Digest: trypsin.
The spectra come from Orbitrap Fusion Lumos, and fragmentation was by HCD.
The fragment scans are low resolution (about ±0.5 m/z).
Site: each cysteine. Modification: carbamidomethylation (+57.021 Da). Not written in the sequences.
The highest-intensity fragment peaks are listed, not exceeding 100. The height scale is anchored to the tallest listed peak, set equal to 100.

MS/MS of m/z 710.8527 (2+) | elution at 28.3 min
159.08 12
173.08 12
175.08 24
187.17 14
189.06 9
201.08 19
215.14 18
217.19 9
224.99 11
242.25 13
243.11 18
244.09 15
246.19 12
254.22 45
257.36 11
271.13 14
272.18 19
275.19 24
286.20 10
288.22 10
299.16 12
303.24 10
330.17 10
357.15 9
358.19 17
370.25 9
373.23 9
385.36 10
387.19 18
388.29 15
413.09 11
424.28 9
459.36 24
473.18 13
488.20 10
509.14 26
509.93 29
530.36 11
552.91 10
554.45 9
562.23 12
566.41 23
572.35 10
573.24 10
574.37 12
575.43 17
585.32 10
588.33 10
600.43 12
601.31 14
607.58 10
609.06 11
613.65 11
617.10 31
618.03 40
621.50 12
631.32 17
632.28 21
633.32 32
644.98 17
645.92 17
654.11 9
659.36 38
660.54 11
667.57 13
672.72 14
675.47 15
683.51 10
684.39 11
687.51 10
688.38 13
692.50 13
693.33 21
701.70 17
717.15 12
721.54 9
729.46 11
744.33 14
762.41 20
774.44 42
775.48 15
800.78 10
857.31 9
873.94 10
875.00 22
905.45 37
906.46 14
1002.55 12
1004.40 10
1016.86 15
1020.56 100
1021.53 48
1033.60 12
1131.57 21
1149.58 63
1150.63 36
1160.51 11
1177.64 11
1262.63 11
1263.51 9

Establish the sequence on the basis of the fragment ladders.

Neutral mass 1419.691 Da (precursor m/z 710.8527, 2+).

y series read C-terminus first; origin at water plus a proton (19.018):
y2 275.19: +256.17 = possibly K/Q + K/Q
y3 388.29: +113.10 = L/I
y4 459.36: +71.07 = A
y5 588.33: +128.97 = E
y6 659.36: +71.03 = A
y7 774.44: +115.08 = D
y8 905.45: +131.01 = M
y9 1020.56: +115.11 = D
y10 1149.58: +129.02 = E
y11 1262.63: +113.05 = L/I
MH+ exceeds the last y ion by 158.07, corresponding to tentatively A + S, or G + T, order unknown

b series, N-terminal end first, starting from the mass of a proton (1.007):
b2 159.08: +158.07 = tentatively A + S, or G + T, order unknown
b3 272.18: +113.10 = L/I
b(n) 762.41: +490.23 = unidentified residues

That gives [gap 158.07]LEDMDAEAL[gap 256.17]; these steps do not settle the rest. Any L could be I.

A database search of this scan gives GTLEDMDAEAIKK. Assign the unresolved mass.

- GT: calculated 158.069, observed 158.07
- KK: calculated 256.190, observed 256.17
Total: 1419.692 Da calculated, 1419.691 Da from the precursor.

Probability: 0.99
Assignments: y9 at 1020.56, y10 at 1149.58, y9 isotope at 1021.53, b3-H2O at 254.22, y7 at 774.44, y6 at 659.36, y8 at 905.45, y10 isotope at 1150.63, y2 at 275.19, y4 at 459.36, y10-H2O at 1131.57, b7 at 762.41, b3 at 272.18, y10++ at 575.43, y3 at 388.29, y7 isotope at 775.48, b7-H2O at 744.33, y8 isotope at 906.46, y9-H2O at 1002.55, b2 at 159.08, y11 at 1262.63, y6 isotope at 660.54, y5 at 588.33, y11 isotope at 1263.51, a4 at 373.23